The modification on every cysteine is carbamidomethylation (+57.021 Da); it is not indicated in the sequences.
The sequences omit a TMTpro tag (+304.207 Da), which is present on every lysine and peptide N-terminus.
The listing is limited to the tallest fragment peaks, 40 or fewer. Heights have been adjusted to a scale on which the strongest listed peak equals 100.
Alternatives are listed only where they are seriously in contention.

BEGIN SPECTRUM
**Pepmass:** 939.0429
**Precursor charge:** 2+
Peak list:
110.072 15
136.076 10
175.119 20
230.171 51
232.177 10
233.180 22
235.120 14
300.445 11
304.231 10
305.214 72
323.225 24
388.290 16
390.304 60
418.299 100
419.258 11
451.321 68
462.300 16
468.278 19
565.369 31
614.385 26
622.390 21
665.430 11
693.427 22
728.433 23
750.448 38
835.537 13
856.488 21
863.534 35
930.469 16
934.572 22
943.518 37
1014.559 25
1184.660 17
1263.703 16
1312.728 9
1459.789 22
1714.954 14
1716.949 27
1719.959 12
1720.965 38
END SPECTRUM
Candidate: IFGAGLASGANYK - very high, 99%
Modified residues: only the fixed ones
Chemical formula: C74[13C]14H139N17[15N]4O23
Calculated monoisotopic mass: 1876.0704 Da
Precursor mass error: +0.5 ppm
Matched intensity: 67%
Backbone bonds with an ion: 11 of 12
From protein: Ras-interacting protein 1 (RASIP1, Q5U651)
Residues: 150-162
Measured neutral mass: 1876.071 Da
Residues the ladder does not order: G9-A10
Peaks accounted for:
Imm-Y	136.076
cleaved tag	305.214
a1	390.304
b1	418.299
y1	451.321
b2	565.369
y2	614.385
b3	622.390
a4	665.430
b4	693.427
y3	728.433
b5	750.448
a6	835.537
y5	856.488
b6	863.534
b7	934.572
y6	943.518
y7	1014.559
y9	1184.660
b11	1263.703
y11	1312.728
y12	1459.789

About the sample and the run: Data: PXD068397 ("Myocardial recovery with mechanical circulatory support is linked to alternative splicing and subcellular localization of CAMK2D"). The biological material was derived from Homo sapiens. Digestion protease: trypsin. The experiment used Q Exactive HF-X as its mass spectrometer. Fragments with a clear isotope pattern were recalculated as singly charged ions.